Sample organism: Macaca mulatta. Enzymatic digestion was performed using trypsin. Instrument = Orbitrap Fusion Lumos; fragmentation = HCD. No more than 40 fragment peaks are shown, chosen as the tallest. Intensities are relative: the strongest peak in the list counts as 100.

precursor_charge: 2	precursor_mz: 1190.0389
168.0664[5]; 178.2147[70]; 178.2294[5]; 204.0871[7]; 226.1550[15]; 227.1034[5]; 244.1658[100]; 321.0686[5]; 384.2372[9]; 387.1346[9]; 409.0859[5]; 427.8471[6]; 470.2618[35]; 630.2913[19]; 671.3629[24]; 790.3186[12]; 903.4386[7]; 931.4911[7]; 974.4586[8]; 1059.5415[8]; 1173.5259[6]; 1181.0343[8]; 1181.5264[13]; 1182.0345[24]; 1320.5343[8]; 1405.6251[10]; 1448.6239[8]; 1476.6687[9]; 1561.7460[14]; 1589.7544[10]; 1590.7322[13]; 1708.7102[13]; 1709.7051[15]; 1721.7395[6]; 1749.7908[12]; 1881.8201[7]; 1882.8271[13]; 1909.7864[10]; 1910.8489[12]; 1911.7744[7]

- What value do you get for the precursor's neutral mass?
  A neutral mass of 2378.063 Da follows from (m/z − 1.00728) × 2.

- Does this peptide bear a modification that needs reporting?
  Yes, record carbamidomethylation on C10, carbamidomethylation on C14 and carbamidomethylation on C15.

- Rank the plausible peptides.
  - NLRWTPYQGC[Carbamidomethyl]EALC[Carbamidomethyl]C[Carbamidomethyl]PEPK	0.99

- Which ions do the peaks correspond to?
  226.1550  y2-H2O
227.1034  internal PE
244.1658  y2
321.0686  internal C[Carbamidomethyl]C[Carbamidomethyl]
384.2372  b3
387.1346  internal C[Carbamidomethyl]PE
470.2618  y4
630.2913  y5
671.3629  b5
790.3186  y6
931.4911  b7
974.4586  y8
1059.5415  b8
1181.0343  parent-H2O^2
1181.5264  parent-NH3^2
1182.0345  parent-NH3^2 isotope
1320.5343  y11
1405.6251  b11
1448.6239  y12
1476.6687  b12
1589.7544  b13
1708.7102  y14
1709.7051  y14 isotope
1749.7908  b14
1881.8201  a15
1882.8271  a15 isotope
1909.7864  b15

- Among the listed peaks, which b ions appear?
  b3, b5, b7, b8, b11, b12, b13, b14 and b15.

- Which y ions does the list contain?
  y2, y4, y5, y6, y8, y11, y12 and y14.

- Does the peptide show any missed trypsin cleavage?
  Missed after R3; count 1.